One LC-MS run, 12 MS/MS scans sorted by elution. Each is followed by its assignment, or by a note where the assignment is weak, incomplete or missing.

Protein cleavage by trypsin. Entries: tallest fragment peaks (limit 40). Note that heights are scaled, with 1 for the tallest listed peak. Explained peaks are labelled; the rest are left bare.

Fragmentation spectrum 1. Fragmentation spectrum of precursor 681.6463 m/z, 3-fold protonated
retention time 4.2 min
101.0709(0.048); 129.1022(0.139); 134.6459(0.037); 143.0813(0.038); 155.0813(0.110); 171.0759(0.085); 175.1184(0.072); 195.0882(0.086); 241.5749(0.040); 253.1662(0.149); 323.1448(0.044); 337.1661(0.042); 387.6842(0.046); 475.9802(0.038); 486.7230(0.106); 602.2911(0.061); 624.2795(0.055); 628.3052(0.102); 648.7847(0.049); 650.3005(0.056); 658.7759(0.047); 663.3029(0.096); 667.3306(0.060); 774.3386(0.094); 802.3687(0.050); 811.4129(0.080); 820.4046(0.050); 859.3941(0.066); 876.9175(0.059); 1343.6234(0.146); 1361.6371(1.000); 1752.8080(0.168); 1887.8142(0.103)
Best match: no peptide assigned

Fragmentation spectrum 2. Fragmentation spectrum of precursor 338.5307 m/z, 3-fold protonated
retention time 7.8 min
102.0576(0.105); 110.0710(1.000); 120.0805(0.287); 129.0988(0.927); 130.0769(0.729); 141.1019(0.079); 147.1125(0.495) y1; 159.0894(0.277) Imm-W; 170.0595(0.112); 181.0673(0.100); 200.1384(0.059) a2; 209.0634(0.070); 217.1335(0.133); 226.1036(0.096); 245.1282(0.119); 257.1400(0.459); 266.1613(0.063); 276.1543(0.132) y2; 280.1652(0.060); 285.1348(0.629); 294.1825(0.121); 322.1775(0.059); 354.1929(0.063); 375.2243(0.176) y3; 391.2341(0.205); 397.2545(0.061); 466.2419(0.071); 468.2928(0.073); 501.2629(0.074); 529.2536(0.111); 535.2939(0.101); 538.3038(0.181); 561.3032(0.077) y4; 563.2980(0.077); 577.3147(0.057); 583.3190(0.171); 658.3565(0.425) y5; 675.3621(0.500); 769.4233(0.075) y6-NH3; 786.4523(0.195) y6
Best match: NIKPWVEK
Conf.: 0.98

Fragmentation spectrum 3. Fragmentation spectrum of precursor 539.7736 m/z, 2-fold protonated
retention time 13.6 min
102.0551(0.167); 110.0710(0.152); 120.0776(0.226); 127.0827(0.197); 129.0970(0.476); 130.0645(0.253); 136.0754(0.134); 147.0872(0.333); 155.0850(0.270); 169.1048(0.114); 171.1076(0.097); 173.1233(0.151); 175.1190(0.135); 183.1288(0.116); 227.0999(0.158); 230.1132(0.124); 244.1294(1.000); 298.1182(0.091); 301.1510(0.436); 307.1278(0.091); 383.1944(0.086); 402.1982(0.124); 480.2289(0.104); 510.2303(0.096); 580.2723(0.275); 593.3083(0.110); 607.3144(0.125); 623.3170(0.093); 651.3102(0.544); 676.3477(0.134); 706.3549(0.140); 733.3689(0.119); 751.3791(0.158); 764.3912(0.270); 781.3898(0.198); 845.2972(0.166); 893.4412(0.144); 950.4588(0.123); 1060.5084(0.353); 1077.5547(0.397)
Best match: no reliable match

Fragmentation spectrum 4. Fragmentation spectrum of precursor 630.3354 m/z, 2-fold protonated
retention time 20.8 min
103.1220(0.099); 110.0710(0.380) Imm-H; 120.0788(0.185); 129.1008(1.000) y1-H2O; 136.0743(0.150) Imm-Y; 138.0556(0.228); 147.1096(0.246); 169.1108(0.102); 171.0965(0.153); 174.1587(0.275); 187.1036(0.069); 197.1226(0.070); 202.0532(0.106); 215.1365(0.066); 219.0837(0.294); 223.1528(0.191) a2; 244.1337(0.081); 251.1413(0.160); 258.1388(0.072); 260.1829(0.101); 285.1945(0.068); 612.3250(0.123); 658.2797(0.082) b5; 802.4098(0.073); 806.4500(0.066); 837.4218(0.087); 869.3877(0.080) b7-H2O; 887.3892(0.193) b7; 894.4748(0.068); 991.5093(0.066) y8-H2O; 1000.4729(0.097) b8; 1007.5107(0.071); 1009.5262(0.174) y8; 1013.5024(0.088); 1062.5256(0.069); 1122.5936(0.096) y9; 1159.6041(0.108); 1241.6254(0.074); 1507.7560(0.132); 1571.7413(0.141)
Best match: HLDYETQILK
Conf.: 0.95

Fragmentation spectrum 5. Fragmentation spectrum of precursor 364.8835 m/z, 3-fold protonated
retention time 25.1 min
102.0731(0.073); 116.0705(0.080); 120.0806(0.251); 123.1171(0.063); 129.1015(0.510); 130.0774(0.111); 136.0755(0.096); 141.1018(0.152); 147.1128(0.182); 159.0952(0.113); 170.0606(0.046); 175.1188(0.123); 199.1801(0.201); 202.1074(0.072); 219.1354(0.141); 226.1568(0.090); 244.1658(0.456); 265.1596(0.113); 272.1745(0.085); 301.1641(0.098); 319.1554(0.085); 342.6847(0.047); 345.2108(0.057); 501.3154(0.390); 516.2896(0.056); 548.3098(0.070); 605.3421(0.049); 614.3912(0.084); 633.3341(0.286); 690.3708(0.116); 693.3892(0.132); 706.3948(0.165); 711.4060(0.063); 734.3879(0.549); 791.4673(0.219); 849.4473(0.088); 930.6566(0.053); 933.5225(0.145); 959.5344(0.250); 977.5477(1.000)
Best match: none found

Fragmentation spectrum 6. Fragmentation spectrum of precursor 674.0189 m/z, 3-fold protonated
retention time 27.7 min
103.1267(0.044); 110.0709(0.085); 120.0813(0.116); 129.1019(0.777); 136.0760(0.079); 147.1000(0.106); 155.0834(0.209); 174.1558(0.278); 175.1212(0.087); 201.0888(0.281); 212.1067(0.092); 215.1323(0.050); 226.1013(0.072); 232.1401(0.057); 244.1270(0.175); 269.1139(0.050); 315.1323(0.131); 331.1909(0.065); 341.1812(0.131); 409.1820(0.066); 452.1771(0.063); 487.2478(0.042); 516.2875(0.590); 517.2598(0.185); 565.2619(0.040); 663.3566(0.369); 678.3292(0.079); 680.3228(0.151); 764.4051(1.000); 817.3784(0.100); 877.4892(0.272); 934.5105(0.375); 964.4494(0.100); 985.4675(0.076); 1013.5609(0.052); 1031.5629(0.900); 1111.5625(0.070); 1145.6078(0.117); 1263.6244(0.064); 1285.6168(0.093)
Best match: not identified
Some peaks fit a peptide that may have been co-isolated: AENPGITFGQVGR (2+), giving 201.09 b2, 232.14 y2, 315.13 b3, 516.29 y5, 663.36 y6, 764.41 y7, 877.49 y8, 934.51 y9, 1031.56 y10, 1145.61 y11

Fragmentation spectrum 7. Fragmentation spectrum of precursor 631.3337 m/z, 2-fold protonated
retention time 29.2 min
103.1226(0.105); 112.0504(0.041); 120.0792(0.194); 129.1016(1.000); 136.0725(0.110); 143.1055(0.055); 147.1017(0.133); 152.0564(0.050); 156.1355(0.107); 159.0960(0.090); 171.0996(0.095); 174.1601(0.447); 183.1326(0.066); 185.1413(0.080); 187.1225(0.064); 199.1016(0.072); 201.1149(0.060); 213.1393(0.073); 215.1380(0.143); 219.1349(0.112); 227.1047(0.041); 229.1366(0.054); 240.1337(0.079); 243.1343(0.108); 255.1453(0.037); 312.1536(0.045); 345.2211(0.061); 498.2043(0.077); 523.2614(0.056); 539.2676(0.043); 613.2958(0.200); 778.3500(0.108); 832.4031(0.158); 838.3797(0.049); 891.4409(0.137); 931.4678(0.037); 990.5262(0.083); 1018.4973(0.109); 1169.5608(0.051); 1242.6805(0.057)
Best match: unidentified

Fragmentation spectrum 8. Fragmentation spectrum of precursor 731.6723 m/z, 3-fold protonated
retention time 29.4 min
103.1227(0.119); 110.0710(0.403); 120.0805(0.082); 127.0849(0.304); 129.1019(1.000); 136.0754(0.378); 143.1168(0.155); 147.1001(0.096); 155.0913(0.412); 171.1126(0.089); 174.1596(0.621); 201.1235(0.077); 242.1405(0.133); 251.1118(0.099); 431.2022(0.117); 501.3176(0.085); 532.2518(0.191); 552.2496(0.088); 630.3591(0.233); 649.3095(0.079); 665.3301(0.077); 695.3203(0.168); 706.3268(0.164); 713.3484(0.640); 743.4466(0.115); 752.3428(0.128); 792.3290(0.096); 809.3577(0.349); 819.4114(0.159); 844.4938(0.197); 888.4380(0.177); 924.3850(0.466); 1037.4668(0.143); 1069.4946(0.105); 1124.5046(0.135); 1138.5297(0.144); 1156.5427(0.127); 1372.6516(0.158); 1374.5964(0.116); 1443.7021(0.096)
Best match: no peptide assigned

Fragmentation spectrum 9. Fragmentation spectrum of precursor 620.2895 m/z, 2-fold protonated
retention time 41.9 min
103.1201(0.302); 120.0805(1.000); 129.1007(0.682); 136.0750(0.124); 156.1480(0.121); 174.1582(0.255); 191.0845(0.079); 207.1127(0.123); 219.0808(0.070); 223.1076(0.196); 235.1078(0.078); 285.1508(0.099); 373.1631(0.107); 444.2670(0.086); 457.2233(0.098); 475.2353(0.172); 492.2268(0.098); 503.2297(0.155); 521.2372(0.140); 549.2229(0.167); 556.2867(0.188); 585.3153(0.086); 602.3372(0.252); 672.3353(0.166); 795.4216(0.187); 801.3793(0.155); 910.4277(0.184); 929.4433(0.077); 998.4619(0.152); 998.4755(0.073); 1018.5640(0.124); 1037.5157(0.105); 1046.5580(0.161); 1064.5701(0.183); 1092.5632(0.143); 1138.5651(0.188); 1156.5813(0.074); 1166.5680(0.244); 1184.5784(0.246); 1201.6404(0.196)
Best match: unassigned

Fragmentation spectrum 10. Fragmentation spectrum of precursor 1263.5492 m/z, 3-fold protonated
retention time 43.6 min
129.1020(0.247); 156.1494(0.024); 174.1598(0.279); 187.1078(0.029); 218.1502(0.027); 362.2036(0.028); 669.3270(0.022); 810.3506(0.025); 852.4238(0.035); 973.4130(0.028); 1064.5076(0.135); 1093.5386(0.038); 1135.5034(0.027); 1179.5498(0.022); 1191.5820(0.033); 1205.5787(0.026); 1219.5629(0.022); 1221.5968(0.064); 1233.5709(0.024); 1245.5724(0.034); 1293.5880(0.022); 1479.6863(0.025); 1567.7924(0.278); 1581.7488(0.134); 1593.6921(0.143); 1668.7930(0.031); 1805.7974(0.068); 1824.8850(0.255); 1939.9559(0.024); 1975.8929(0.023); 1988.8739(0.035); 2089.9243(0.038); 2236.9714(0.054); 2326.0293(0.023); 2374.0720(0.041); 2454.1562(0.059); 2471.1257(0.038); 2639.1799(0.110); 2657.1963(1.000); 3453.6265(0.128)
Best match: no confident match

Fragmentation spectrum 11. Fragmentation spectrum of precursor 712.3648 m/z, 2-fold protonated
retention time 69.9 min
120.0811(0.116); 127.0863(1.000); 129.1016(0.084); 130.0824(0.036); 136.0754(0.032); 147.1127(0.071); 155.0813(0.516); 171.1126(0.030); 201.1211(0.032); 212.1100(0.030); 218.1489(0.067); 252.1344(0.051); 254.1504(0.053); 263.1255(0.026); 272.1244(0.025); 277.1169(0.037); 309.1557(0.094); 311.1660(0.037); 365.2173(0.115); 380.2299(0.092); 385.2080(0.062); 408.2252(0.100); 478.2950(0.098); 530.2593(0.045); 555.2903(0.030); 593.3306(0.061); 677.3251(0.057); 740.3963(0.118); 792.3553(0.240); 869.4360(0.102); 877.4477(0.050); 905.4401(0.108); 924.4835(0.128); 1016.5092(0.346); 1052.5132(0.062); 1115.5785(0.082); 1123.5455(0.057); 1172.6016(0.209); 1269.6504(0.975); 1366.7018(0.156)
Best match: unidentified

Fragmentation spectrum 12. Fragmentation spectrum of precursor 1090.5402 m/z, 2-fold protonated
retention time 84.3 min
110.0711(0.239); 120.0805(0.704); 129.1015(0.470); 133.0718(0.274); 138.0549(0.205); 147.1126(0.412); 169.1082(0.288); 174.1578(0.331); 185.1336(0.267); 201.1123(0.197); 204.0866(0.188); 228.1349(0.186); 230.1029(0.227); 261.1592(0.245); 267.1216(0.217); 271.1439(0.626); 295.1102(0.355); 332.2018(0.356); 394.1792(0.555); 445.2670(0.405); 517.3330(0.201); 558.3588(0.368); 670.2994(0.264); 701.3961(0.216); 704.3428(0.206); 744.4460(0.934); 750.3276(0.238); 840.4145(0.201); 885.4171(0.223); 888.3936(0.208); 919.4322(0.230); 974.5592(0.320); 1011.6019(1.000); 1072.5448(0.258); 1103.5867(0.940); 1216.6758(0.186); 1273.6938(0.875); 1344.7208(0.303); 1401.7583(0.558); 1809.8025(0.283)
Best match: unidentified